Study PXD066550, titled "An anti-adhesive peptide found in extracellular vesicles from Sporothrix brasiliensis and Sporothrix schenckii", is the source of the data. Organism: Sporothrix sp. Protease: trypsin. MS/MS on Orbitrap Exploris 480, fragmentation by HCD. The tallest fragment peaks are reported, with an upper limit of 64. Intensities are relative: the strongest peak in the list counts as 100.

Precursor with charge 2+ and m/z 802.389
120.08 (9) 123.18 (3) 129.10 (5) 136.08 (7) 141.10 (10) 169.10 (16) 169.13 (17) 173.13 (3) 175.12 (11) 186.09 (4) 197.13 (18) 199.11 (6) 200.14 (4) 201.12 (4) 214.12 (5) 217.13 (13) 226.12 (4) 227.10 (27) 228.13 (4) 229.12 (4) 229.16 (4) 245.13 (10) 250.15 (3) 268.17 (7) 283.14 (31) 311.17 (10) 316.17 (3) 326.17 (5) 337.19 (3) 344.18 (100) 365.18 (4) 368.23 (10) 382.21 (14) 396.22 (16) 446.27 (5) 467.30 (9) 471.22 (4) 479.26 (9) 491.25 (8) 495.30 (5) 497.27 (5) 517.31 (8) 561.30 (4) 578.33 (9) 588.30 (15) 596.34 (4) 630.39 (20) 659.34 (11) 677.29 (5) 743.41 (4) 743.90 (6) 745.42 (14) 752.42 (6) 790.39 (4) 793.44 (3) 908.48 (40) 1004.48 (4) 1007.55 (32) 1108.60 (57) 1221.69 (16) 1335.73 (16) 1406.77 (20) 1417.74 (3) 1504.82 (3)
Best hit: (+43.01)-TVQEVDVLGSGWDR (confidence 30%)
Observed mass: 1602.763 Da
Assignments:
y1+: 175.12
b2-H2O+: 226.12
y6+: 677.29
y7+: 790.39
y9+: 1004.48